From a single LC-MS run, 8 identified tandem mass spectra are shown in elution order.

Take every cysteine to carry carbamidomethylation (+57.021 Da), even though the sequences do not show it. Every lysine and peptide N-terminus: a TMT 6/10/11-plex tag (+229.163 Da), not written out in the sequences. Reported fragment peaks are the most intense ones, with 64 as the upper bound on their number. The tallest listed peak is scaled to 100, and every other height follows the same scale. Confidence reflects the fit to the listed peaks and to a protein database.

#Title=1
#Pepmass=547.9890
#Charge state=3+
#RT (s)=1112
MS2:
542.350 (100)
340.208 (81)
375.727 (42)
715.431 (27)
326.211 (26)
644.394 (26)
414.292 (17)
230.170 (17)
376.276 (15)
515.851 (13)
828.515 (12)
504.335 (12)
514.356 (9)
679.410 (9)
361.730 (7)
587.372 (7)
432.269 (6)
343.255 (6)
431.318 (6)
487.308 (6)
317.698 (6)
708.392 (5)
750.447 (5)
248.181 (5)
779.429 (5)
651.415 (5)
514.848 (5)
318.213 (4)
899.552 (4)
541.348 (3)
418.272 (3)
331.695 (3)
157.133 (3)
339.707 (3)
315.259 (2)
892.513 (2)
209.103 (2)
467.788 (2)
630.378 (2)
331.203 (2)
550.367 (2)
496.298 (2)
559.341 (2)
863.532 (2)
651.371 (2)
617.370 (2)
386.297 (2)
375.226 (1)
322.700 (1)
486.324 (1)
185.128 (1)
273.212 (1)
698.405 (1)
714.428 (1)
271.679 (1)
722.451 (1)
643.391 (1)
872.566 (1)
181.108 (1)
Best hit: LAQHALAGM[+15.9949]QK
Probability correct: 99%
PTMs: oxidation on M9
Theoretical neutral mass: 1640.9438 Da
Cleavages seen: 10 of 10
Order not shown by the fragments: none
Ion assignments:
  157.133 int. AL-CO
  181.108 int. HA-CO
  185.128 int. AL
  209.103 int. HA
  230.170 whole tag
  315.259 a1
  331.203 b4-H2O++
  331.695 b4-NH3++
  340.208 b4++
  343.255 b1
  375.727 b5++
  376.276 y1
  386.297 a2
  414.292 b2
  432.269 b6++
  467.788 b7++
  486.324 y2-H2O
  487.308 y2-NH3
  496.298 b8++
  504.335 y2
  514.356 a3
  542.350 b3
  587.372 y3-CH4SO
  644.394 y4-CH4SO
  651.371 y3
  651.415 a4
  679.410 b4
  708.392 y4
  715.431 y5-CH4SO
  722.451 a5
  750.447 b5
  779.429 y5
  828.515 y6-CH4SO
  863.532 b6
  892.513 y6
  899.552 y7-CH4SO

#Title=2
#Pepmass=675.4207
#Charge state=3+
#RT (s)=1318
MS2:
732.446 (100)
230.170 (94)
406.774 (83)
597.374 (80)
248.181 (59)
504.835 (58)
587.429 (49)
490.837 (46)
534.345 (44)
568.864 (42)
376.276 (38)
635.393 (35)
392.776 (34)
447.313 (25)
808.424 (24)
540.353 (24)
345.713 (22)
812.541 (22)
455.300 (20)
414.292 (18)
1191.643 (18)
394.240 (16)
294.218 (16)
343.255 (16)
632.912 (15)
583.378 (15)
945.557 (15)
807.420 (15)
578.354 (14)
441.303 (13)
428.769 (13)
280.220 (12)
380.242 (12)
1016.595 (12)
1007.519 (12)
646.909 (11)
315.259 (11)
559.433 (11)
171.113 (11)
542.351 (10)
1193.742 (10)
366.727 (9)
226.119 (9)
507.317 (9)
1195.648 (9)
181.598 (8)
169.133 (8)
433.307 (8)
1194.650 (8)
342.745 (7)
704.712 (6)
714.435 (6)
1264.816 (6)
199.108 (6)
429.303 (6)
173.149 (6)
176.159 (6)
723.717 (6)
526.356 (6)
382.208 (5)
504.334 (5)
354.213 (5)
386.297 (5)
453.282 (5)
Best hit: KPQPVAGGVPTSAK
Probability correct: 99%
PTMs: only the fixed ones
Theoretical neutral mass: 2023.2398 Da
Cleavages seen: 13 of 13
Order not shown by the fragments: none
Ion assignments:
  171.113 int. VA
  199.108 int. PT
  226.119 int. PQ
  230.170 whole tag
  294.218 b1++
  342.745 b2++
  366.727 y5++
  376.276 y1
  382.208 int. PVAGG
  406.774 b3++
  429.303 y2-H2O
  447.313 y2
  455.300 b4++
  504.835 b5++
  534.345 y3
  540.353 b6++
  559.433 a1
  568.864 b7++
  587.429 b1
  597.374 b8++
  635.393 y4
  646.909 b9++
  714.435 y5-H2O
  732.446 y5
  812.541 b3
  945.557 y8
  1016.595 y9
  1193.742 b8

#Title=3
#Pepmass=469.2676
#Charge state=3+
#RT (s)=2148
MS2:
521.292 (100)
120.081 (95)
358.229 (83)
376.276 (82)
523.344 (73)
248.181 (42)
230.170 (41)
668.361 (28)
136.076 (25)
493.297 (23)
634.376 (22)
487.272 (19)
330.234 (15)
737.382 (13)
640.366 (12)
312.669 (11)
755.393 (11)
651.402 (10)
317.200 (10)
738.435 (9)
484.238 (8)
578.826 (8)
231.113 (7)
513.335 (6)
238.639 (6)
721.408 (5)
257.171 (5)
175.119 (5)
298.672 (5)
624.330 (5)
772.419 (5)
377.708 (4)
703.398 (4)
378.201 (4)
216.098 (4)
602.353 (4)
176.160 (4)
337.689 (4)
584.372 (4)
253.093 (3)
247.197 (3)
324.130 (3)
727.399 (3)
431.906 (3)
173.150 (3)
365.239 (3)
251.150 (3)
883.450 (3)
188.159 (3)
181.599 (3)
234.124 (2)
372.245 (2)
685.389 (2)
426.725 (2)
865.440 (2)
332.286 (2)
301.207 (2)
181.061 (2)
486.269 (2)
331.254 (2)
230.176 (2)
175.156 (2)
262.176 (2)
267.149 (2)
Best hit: QYFSQFK
Probability correct: 99%
PTMs: only the fixed ones
Theoretical neutral mass: 1404.7807 Da
Cleavages seen: 6 of 6
Order not shown by the fragments: none
Ion assignments:
  120.081 immonium F
  136.076 immonium Y
  216.098 int. SQ
  230.170 whole tag
  262.176 y2++
  330.234 a1
  358.229 b1
  376.276 y1
  493.297 a2
  521.292 b2
  523.344 y2
  634.376 y3-NH3
  640.366 a3
  651.402 y3
  668.361 b3
  703.398 precursor++
  721.408 y4-NH3
  727.399 a4
  737.382 b4-H2O
  738.435 y4
  755.393 b4
  865.440 b5-H2O
  883.450 b5

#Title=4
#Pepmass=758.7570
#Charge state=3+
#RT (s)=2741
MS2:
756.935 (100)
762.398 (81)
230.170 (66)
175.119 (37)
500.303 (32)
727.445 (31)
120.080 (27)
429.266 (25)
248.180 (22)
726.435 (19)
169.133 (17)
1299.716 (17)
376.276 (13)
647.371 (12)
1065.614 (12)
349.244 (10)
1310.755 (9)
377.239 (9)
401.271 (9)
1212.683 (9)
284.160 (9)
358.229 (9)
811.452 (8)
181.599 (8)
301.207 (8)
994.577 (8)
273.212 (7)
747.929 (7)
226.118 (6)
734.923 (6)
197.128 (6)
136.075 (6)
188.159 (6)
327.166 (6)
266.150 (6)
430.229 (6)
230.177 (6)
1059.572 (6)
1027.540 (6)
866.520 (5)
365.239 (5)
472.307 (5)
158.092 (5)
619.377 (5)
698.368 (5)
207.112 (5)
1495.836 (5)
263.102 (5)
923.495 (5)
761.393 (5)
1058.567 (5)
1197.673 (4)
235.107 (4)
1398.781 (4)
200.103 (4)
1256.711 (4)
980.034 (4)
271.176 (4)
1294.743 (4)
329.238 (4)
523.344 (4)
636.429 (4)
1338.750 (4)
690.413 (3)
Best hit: AGAAFDPVSFAQRPQTLLR
Probability correct: 90%
PTMs: only the fixed ones
Theoretical neutral mass: 2273.2483 Da
Cleavages seen: 8 of 18
Order not shown by the fragments: P7-R13, P14-L18
Ion assignments:
  120.080 immonium F
  158.092 y1-NH3
  169.133 int. PV-CO
  175.119 y1
  197.128 int. PV
  200.103 int. AQ
  207.112 int. SF-CO
  226.118 int. PQ
  230.170 whole tag
  235.107 int. SF
  263.102 int. FD
  266.150 int. PVS-H2O
  271.176 y2-NH3
  273.212 a1
  284.160 int. PVS
  301.207 b1
  327.166 int. PQT
  358.229 b2
  401.271 a3
  429.266 b3
  472.307 a4
  500.303 b4
  619.377 a5
  647.371 b5
  727.445 y6
  747.929 y13-H2O++
  756.935 y13++
  762.398 b6
  866.520 y7-NH3
  923.495 y16++
  994.577 y8-NH3
  1027.540 b9-H2O
  1065.614 y9-NH3
  1212.683 y10-NH3
  1299.716 y11-NH3
  1398.781 y12-NH3
  1495.836 y13-NH3

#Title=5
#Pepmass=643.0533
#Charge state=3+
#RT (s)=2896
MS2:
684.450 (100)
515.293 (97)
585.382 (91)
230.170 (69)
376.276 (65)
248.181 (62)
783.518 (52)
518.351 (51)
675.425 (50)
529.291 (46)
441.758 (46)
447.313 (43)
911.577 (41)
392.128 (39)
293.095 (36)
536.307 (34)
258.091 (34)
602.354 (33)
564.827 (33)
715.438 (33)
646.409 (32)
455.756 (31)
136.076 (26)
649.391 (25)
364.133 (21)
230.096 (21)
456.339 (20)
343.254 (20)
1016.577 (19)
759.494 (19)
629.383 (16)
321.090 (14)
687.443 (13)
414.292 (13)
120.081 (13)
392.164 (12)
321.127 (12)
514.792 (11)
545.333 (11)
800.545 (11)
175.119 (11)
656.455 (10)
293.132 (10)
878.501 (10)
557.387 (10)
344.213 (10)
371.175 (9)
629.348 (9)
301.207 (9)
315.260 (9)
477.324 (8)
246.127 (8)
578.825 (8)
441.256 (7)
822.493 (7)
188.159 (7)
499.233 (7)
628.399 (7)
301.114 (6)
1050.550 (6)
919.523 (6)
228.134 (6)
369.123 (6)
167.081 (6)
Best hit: LLEVVQPCLQAAK
Probability correct: 99%
PTMs: only the fixed ones
Theoretical neutral mass: 1926.1378 Da
Cleavages seen: 12 of 12
Order not shown by the fragments: none
Ion assignments:
  230.170 whole tag
  315.260 a1
  343.254 b1
  371.175 int. PCL
  376.276 y1
  447.313 y2
  456.339 b2
  499.233 int. QPCL
  518.351 y3
  557.387 a3
  585.382 b3
  628.399 y4-H2O
  629.383 y4-NH3
  646.409 y4
  656.455 a4
  684.450 b4
  759.494 y5
  783.518 b5
  911.577 b6
  919.523 y6
  1016.577 y7

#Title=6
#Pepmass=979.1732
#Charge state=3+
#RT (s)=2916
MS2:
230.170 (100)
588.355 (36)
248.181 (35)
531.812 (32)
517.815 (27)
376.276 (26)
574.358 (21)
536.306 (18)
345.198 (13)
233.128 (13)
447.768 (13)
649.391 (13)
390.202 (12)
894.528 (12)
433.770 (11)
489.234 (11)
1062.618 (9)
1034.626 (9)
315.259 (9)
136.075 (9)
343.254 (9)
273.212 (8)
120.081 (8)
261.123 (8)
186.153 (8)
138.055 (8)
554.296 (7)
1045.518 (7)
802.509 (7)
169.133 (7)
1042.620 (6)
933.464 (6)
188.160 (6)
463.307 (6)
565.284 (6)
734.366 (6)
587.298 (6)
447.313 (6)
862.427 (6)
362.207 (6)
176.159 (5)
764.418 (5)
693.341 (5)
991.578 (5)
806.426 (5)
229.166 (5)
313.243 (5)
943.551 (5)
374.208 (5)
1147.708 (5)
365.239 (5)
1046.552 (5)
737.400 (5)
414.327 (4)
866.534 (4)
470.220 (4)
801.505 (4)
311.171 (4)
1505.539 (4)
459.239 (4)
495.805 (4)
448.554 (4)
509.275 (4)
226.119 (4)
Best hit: CFKPALPYLDVDM[+15.9949]M[+15.9949]DICK
Probability correct: 99%
PTMs: oxidation on M13 and oxidation on M14
Theoretical neutral mass: 2934.4972 Da
Cleavages seen: 9 of 17
Order not shown by the fragments: F2-K3, P7-M14
Ion assignments:
  120.081 immonium F
  136.075 immonium Y
  230.170 whole tag
  362.207 a1
  374.208 int. LPY
  376.276 y1
  390.202 b1
  447.768 b3++
  489.234 int. PYLD
  509.275 a2
  531.812 b5++
  536.306 y2
  588.355 b6++
  649.391 y3
  764.418 y4
  866.534 a3
  894.528 b3
  991.578 b4
  1034.626 a5
  1062.618 b5

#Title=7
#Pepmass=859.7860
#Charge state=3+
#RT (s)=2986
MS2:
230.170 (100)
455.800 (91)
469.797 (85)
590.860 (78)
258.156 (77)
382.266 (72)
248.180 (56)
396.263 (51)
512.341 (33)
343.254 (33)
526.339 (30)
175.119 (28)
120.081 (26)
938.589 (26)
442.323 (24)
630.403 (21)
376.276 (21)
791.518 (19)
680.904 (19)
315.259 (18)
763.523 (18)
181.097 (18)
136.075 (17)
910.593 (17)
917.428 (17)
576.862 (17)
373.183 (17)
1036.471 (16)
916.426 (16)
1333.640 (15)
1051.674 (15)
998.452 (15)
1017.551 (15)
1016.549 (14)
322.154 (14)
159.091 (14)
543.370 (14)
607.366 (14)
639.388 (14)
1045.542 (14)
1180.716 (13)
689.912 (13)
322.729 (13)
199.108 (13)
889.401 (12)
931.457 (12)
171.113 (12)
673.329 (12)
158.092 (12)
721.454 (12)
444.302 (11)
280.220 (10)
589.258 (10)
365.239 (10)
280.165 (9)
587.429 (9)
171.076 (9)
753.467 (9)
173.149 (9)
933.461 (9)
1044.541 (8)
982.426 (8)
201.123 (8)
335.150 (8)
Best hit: KGFFIEPTVFSNVTDDM[+15.9949]R
Probability correct: 99%
PTMs: oxidation on M17
Theoretical neutral mass: 2576.3351 Da
Cleavages seen: 10 of 17
Order not shown by the fragments: V9-D16
Ion assignments:
  120.081 immonium F
  158.092 y1-NH3
  175.119 y1
  230.170 whole tag
  258.156 y2-CH4SO
  322.154 y2
  322.729 b2++
  373.183 y3-CH4SO
  396.263 b3++
  469.797 b4++
  526.339 b5++
  587.429 b1
  589.258 y5-CH4SO
  590.860 b6++
  639.388 b7++
  680.904 b8-H2O++
  689.912 b8++
  763.523 a3
  791.518 b3
  889.401 y8-CH4SO
  910.593 a4
  938.589 b4
  1036.471 y9-CH4SO
  1051.674 b5
  1180.716 b6
  1333.640 y12-CH4SO

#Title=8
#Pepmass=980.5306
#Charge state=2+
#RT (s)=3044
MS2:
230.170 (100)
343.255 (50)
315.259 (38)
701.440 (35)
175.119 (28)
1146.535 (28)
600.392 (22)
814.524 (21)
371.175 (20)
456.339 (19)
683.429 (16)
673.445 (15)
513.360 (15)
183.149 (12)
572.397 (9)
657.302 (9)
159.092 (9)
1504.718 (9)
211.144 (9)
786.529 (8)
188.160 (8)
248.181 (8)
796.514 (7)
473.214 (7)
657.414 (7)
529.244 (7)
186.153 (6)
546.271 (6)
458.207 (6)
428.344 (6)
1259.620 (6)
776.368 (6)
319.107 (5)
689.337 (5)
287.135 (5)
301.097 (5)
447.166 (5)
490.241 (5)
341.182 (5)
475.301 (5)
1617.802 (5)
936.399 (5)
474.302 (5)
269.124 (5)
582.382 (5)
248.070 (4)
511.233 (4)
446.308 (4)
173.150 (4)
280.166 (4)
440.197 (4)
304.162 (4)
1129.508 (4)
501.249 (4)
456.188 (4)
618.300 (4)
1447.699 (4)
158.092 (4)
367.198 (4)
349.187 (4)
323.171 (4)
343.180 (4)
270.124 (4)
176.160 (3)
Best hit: LLGSTIPLCSAQWER
Probability correct: 99%
PTMs: only the fixed ones
Theoretical neutral mass: 1959.0451 Da
Cleavages seen: 13 of 14
Order not shown by the fragments: P7-L8
Ion assignments:
  158.092 y1-NH3
  159.092 immonium W
  175.119 y1
  183.149 int. IP-CO
  211.144 int. IP
  230.170 whole tag
  248.070 int. CS
  287.135 y2-NH3
  301.097 int. CSA-H2O
  304.162 y2
  315.259 a1
  319.107 int. CSA
  343.255 b1
  371.175 int. PLC
  428.344 a2
  447.166 int. CSAQ
  456.339 b2
  458.207 int. PLCS
  473.214 y3-NH3
  490.241 y3
  513.360 b3
  529.244 int. PLCSA
  572.397 a4
  582.382 b4-H2O
  600.392 b4
  618.300 y4
  657.302 int. PLCSAQ
  673.445 a5
  683.429 b5-H2O
  689.337 y5
  701.440 b5
  776.368 y6
  786.529 a6
  796.514 b6-H2O
  814.524 b6
  936.399 y7
  1129.508 y9-NH3
  1146.535 y9
  1259.620 y10
  1447.699 y12
  1504.718 y13
  1617.802 y14

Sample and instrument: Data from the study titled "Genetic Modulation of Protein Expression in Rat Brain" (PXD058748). Organism(s): Rattus norvegicus. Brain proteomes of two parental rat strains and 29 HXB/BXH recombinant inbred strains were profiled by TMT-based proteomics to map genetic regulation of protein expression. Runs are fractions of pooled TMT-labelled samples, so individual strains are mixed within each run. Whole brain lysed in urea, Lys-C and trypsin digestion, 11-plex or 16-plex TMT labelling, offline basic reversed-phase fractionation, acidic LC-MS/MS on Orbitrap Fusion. Experimental condition: material: whole brain. Peptides were generated by digestion with trypsin. Precursors were fragmented using HCD; instrument: Orbitrap Fusion.